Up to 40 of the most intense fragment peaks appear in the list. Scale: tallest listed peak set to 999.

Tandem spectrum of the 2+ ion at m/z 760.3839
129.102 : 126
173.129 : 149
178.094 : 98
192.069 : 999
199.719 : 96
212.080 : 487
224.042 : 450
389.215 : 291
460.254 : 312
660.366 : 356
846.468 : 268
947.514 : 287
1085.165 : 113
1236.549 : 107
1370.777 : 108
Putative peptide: LSEDQTSVSIAGGQK, 90%
Mods: none
Elemental formula: C62H106N18O26
Mass error: +0.4 ppm
Bonds covered: 5 of 14
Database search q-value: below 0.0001
Protein match: 3-phosphoshikimate 1-carboxyvinyltransferase (aroA, P20691)
Location: 205-219
Species: Bacillus subtilis
Residues the ladder does not order: L1-Q5, S7-V8, S9-I10, G12-K15
Fragment annotation: y1-H2O (129.102); a2 (173.129); y4 (389.215); y5 (460.254); y7 (660.366); y9 (846.468); y10 (947.514)

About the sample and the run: The sample was sourced from Bacillus subtilis subsp. subtilis str. 168. Sample details: strain: 168. The digest was prepared with trypsin. The instrument in this experiment was Q Exactive.